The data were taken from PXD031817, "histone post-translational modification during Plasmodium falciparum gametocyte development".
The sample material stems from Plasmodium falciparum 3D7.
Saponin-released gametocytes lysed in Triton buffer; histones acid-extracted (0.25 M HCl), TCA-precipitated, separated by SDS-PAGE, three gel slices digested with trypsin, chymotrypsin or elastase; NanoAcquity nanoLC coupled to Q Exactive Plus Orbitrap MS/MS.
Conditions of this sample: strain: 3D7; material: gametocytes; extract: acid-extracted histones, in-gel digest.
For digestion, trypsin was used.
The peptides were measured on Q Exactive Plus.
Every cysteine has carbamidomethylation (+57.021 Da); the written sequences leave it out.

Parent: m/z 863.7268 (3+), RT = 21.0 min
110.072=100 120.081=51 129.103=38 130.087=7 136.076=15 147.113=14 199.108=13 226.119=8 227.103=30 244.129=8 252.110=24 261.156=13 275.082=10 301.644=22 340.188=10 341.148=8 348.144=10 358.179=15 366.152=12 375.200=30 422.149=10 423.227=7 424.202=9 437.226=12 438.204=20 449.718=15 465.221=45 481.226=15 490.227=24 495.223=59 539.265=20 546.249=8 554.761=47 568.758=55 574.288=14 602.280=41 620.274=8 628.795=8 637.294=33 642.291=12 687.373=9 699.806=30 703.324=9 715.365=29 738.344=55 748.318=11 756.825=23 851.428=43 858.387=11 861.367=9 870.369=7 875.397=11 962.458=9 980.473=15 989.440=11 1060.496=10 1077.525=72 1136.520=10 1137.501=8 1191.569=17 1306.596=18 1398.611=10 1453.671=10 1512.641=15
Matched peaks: 147.113 (y1), 261.156 (y2), 375.200 (y3), 490.227 (y4), 637.294 (y5), 738.344 (y6), 851.428 (y7), 980.473 (y8), 1077.525 (y9), 539.265 (y9++), 1191.569 (y10), 1306.596 (y11), 1453.671 (y12), 252.110 (b2), 366.152 (b3), 465.221 (b4), 602.280 (b5), 301.644 (b5++), 715.365 (b6), 875.397 (b7), 438.204 (b7++), 989.440 (b8), 495.223 (b8++), 568.758 (b9++), 642.291 (b10++), 1398.611 (b11), 699.806 (b11++), 1512.641 (b12), 756.825 (b12++), 129.103 (y1-H2O), 130.087 (y1-NH3), 244.129 (y2-NH3), 620.274 (y5-NH3), 962.458 (y8-H2O), 1060.496 (y9-NH3), 348.144 (b3-H2O), 748.318 (b12-NH3++), 861.367 (b14-NH3++), 437.226 (a4), 574.288 (a5), 687.373 (a6), 199.108 (internal PE-CO), 227.103 (internal PE), 275.082 (internal CN), 340.188 (internal PEL), 341.148 (internal NPE), 422.149 (internal CNF), 110.072 (imm. H), 120.081 (imm. F)
Peptide call: HNNVHLCNFFDNPELTFDNNK (firm, 99%)
PTMs: only the fixed ones
Molecular formula: C113H161N33O36S
Calculated mass: 2588.1503 Da
Intensity explained: 86%
Cleavages seen: 19 of 20
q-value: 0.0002
From protein: Gametocyte surface protein P230 (PFS230, P68874)
Precursor neutral mass: 2588.159 Da